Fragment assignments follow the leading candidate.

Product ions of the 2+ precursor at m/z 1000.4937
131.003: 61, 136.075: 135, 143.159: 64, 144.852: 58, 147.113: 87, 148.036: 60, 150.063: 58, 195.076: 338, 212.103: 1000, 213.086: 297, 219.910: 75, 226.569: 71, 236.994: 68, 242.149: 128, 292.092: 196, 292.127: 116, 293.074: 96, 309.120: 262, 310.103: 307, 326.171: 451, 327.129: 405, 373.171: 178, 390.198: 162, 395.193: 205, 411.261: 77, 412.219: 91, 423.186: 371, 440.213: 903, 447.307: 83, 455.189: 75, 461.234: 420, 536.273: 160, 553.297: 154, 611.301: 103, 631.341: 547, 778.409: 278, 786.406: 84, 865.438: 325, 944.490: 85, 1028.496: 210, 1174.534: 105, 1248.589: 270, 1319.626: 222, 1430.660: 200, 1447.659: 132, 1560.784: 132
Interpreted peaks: y1 +K (147.113), y3 +NE (390.198), y4 +A (461.234), y6 +GL (631.341), y7 +F (778.409), y8 +S (865.438), y9 +Y (1028.496), y11 +GY (1248.589), y12 +A (1319.626), b2 +NP (212.103), b3 +D (327.129), b4 +L (440.213), b5 +I (553.297), y3-NH3 (373.171), y10-NH3 (1174.534), y13-NH3 (1430.660), b2-NH3 (195.076), b3-H2O (309.120), b3-NH3 (310.103), b4-NH3 (423.186), b5-NH3 (536.273), a4 (412.219), internal-PD (213.086), internal-IQ (242.149), internal-AGY (292.127), internal-PDL (326.171), internal-AGYY (455.189), imm Y (136.075)
Top candidate: NPDLIQAGYYSFGLANEK, 99%
Elemental formula: C91H134N22O29
Calculated monoisotopic mass: 1998.9687 Da
Error: +2.1 ppm
Backbone bonds with an ion: 13 of 17
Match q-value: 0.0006
Neutral mass: 1998.973 Da
Residues the ladder does not order: N1-P2, G8-Y9, G13-L14, N16-E17

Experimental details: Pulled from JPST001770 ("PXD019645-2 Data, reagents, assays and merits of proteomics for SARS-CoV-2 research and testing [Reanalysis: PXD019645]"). Proteins were subjected to digestion with trypsin. MS/MS acquired on Orbitrap Fusion Lumos.